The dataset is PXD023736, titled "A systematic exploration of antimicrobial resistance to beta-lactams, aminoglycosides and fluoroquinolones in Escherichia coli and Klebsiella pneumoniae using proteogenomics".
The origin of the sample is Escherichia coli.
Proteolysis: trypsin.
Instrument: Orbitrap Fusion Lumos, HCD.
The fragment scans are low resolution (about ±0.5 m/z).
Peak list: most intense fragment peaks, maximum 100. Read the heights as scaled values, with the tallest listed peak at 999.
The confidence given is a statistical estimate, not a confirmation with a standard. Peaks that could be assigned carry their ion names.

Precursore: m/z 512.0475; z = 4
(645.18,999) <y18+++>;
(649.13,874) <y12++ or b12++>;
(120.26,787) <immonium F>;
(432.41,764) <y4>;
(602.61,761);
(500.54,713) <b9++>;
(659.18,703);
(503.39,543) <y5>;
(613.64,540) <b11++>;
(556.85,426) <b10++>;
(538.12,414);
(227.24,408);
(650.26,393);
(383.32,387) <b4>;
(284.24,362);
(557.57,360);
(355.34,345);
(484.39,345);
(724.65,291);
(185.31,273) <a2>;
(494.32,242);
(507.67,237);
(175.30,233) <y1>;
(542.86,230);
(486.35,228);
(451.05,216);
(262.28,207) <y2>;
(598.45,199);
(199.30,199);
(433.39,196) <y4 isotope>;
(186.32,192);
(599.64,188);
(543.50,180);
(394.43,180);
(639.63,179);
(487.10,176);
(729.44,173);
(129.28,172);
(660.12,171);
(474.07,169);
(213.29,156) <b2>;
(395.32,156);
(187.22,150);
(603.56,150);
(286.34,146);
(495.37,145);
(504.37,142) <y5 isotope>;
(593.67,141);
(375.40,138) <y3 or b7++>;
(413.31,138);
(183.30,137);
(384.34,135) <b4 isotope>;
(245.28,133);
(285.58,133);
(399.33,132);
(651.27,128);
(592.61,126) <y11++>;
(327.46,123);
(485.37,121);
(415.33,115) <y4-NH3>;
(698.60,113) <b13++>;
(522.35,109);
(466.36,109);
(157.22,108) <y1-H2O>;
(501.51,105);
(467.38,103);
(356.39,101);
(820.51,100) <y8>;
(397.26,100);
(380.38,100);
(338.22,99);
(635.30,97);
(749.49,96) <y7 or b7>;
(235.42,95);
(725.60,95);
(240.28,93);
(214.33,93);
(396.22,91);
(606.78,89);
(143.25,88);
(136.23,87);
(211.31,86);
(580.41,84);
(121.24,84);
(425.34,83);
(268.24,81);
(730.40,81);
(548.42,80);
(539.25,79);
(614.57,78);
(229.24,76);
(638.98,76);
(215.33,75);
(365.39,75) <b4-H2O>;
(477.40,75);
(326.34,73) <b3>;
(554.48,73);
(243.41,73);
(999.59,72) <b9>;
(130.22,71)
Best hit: LVLGNHDLHLLAVFAGISR
Match confidence: 0.99
Modifications: none
Chemical formula: C94H153N27O24
Calculated mass: 2044.1582 Da
Share of listed intensity explained: 40%
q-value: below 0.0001
From protein: Bis(5'-nucleosyl)-tetraphosphatase, symmetrical (apaH, Q8XA15)
Location: 61-79
Organism: Escherichia coli
Residues the ladder does not order: N5-L8, A12-V13, G16-I17